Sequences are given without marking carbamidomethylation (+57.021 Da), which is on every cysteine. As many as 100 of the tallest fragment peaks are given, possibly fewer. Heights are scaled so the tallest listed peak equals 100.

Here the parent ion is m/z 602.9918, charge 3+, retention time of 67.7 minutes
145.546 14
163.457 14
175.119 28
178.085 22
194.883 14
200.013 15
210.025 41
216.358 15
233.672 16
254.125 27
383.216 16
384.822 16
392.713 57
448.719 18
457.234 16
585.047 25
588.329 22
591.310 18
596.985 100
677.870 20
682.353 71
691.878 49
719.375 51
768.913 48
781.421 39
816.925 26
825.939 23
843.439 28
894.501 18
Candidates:
1. NRVNSGRELVGTVYSR, probability 0.99
Molecular formula: C75H127N27O25; Calculated monoisotopic mass: 1805.9496 Da; Error: +2.2 ppm; Explained intensity: 63%; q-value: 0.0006
Peaks accounted for:
- 175.119: y1
- 254.125: b2-NH3
- 392.713: b7^2+
- 448.719: b8-NH3^2+
- 457.234: b8^2+
- 596.985: precursor-H2O^3+
- 682.353: y6
- 691.878: b13^2+
- 719.375: y13^2+
- 768.913: y14^2+
- 781.421: y7
- 816.925: b15^2+
- 894.501: y8

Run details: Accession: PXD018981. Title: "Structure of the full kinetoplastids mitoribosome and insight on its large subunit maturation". Organisms in this study: Leishmania tarentolae and Trypanosoma cruzi cruzi. Proteolysis: trypsin. Run on Q Exactive.